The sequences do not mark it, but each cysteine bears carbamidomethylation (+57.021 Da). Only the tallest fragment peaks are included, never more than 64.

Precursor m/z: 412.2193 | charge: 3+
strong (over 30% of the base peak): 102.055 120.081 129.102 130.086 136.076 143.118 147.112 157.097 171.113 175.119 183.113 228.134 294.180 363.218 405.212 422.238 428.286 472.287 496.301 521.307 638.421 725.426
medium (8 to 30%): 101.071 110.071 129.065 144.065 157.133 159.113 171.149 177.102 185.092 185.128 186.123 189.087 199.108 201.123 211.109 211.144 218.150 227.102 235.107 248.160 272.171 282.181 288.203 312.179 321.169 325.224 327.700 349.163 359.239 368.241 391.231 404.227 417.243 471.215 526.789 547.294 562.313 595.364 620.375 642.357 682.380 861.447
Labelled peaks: 147.112 is y1 | 294.180 is y2 | 422.238 is y3 | 521.307 is y4 | 620.375 is y5 | 171.113 is b2 | 228.134 is b3 | 471.215 is b5 | 129.102 is y1-H2O | 130.086 is y1-NH3 | 404.227 is y3-H2O | 405.212 is y3-NH3 | 861.447 is y8-H2O | 143.118 is a2 | 101.071 is imm. Q | 120.081 is imm. F
Peptide matches: {"VAGQDGSVVQFK": 0.99}
Elemental formula: C54H87N15O18
Calculated mass: 1233.6354 Da
Mass error: +0.6 ppm
Intensity explained: 33%
Cleavages seen: 8 of 11
Residues the ladder does not order: V1-A2, Q4-D5, G6-S7

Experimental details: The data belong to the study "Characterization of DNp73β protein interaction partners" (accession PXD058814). Sample from Homo sapiens. Protease used: trypsin. Fragmentation was carried out by HCD, with Q Exactive HF as the instrument.